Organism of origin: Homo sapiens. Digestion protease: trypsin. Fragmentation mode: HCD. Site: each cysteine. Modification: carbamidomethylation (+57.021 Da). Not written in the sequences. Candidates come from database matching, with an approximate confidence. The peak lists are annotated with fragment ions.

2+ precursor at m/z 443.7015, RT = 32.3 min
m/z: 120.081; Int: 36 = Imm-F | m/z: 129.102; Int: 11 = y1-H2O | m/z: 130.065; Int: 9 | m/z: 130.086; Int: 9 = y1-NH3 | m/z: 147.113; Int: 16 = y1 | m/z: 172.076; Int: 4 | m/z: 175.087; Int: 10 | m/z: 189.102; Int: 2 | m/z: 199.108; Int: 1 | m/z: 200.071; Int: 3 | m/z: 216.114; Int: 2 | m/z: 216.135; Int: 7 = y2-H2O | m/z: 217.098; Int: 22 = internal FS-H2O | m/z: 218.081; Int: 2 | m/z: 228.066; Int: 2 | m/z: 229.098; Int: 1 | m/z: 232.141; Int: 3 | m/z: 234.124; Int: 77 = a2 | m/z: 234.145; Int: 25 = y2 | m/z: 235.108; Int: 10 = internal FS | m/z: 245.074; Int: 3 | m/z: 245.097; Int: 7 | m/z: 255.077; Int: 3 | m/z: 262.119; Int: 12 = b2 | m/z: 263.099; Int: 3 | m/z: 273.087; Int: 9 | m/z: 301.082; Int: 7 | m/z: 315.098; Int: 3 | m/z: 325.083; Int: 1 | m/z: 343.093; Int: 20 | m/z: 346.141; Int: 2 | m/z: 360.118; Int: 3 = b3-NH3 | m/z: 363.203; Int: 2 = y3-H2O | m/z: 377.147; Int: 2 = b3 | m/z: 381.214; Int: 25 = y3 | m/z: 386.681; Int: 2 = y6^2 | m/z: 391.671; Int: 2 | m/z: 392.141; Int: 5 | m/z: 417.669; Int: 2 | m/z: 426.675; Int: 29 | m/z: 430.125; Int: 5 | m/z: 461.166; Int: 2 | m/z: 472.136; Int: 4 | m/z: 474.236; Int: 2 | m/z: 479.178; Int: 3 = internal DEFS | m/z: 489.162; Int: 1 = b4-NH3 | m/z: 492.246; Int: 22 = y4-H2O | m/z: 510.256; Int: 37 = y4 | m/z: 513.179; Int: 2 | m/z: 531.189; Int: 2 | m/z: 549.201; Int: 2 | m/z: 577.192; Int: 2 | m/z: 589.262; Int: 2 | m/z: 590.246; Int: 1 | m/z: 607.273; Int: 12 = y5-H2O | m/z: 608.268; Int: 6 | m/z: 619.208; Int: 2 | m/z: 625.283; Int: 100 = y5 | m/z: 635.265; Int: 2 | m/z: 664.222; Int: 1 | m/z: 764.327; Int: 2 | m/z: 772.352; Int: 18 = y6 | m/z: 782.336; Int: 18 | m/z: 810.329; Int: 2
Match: NFDEFSK
P(correct): 99%
Mods: none
Elemental formula: C40H55N9O14
Monoisotopic mass: 885.3868 Da
Bonds covered: 6 of 6
Protein: Mediator of RNA polymerase II transcription subunit 1 (MED1, Q15648)
Protein positions: 146-152
Neutral mass: 885.388 Da
Order taken from the database: none